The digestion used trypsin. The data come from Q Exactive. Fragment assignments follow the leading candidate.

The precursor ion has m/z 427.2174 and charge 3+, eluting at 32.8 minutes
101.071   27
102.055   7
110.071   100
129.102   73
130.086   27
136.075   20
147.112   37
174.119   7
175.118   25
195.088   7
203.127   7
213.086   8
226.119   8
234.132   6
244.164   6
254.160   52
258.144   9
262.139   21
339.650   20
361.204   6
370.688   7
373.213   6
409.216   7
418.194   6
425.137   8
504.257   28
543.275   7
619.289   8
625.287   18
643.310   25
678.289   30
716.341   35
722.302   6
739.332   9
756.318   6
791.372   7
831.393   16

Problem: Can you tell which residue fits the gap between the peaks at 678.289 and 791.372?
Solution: The gap amounts to 113.083; the matching residue is leucine or isoleucine (L/I) at residue mass 113.084.

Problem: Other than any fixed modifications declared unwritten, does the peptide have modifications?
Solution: No reportable modification.

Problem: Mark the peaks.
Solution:
147.11: y1
262.14: y2
361.20: y3
254.16: b2
678.29: b6
339.65: b6^2
791.37: b7
129.10: y1-18
130.09: y1-17
195.09: int(HG)
425.14: int(HGDD)
101.07: immonium Q
110.07: immonium H

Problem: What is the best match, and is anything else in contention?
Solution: {"RPHGDDLQVDK": "near certain"}

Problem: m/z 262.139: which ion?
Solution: m/z 262.139 represents y2, namely the last 2 residues (DK), charge 1+.

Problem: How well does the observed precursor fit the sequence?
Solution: Against the calculated m/z of 427.2178, the error is -1.0 ppm.